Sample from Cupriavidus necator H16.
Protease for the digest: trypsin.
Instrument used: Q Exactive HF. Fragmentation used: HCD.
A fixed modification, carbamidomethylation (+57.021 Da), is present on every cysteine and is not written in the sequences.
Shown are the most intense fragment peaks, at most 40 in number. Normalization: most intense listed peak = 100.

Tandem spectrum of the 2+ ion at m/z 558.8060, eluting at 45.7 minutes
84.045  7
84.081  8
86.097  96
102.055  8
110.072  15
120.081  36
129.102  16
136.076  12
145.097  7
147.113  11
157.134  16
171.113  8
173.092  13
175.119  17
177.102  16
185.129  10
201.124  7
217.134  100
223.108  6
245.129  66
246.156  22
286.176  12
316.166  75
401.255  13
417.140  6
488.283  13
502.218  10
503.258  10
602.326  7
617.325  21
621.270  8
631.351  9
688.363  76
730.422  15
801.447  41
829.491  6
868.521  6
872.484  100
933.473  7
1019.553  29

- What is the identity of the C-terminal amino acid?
  It is arginine (R).

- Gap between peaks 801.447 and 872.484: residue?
  Peak-to-peak difference 71.037; matches alanine (A), residue mass 71.037.

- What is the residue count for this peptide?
  Its length is 10 residues.

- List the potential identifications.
  PFAIAELEAR (almost certain, 99%)

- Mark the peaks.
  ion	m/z
imm E-H2O	84.045
imm L/I	86.097
imm E	102.055
imm F	120.081
int AI-CO	157.134
y1	175.119
int AI	185.129
a2	217.134
b2	245.129
y2	246.156
b3	316.166
y4	488.283
y5	617.325
y6	688.363
y7	801.447
y8	872.484
y9	1019.553

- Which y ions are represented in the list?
  y1, y2, y4, y5, y6, y7, y8 and y9.